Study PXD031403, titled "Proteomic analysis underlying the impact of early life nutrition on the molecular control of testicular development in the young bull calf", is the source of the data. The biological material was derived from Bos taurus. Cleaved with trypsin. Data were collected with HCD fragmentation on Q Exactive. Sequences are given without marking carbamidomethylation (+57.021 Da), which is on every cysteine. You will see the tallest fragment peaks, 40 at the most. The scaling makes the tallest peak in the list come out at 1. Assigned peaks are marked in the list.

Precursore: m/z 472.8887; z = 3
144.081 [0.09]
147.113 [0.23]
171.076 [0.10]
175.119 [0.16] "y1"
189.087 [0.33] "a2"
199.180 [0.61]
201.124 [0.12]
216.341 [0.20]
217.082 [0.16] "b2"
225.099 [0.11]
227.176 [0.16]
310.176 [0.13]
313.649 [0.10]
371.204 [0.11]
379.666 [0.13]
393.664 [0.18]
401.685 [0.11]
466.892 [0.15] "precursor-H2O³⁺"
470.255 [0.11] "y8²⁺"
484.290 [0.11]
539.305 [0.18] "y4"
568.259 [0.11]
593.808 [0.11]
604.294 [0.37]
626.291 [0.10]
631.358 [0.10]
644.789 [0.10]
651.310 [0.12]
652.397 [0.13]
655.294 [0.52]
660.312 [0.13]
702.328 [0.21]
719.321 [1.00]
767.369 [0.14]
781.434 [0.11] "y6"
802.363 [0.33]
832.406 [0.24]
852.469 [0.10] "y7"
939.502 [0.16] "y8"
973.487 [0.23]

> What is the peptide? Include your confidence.
SENM(ox)SAEINHLR
P(correct): 99%

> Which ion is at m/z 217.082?
Peak m/z 217.082 -> b2: the first 2 residues (SE), charge 1+.

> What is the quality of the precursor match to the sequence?
The deviation from the calculated m/z of 472.8894 is -1.4 ppm.

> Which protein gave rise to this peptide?
Guanylate binding protein family member 6 (LOC513659, F1N1I1), residues 568 to 579.

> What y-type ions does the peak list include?
y1, y4, y6, y7 and y8.